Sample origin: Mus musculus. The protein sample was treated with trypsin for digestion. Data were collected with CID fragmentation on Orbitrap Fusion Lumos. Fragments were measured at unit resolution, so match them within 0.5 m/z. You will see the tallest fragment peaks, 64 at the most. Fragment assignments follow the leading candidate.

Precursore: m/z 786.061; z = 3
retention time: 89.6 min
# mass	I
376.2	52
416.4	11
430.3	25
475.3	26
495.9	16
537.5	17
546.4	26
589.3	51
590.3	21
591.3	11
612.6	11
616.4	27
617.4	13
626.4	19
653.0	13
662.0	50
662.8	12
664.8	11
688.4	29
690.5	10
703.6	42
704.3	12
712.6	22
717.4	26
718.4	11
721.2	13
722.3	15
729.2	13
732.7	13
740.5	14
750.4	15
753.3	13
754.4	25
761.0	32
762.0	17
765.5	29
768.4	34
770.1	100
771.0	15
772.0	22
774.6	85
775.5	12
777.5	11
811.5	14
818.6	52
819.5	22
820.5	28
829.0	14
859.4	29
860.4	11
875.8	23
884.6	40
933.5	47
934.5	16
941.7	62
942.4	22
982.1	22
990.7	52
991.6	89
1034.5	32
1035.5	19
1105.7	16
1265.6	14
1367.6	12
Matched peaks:
ion	m/z
y1	376.2
b5++	430.3
y2	475.3
b6++	495.9
b7++	546.4
y3	589.3
y3 isotope	590.3
b8++	626.4
b9-H2O++	653.0
b9++	662.0
b10++	712.6
y4	717.4
y4 isotope	718.4
b4	722.3
y11-H2O++	740.5
b11-H2O++	761.0
b11++	770.1
b12-H2O++	811.5
y5	818.6
y5 isotope	819.5
b12++	820.5
b5	859.4
b5 isotope	860.4
b13++	884.6
y6	933.5
y6 isotope	934.5
b14++	941.7
b15-H2O++	982.1
y7	1034.5
y7 isotope	1035.5
y8	1105.7
y9	1265.6
Ranking: {"[TMT6plex]-EIYSHMTC[Carbamidomethyl]ATDTQNVK[TMT6plex]": "99%"}
PTMs: a TMT 6/10/11-plex tag on the N-terminus, carbamidomethylation on C8 and a TMT 6/10/11-plex tag on K16
Molecular formula: C94[13C]8H164N24[15N]2O33S2
Theoretical neutral mass: 2355.1605 Da
Matched intensity: 56%
Bond coverage: 12 of 15
Precursor neutral mass: 2355.161 Da
Order taken from the database: E1-S4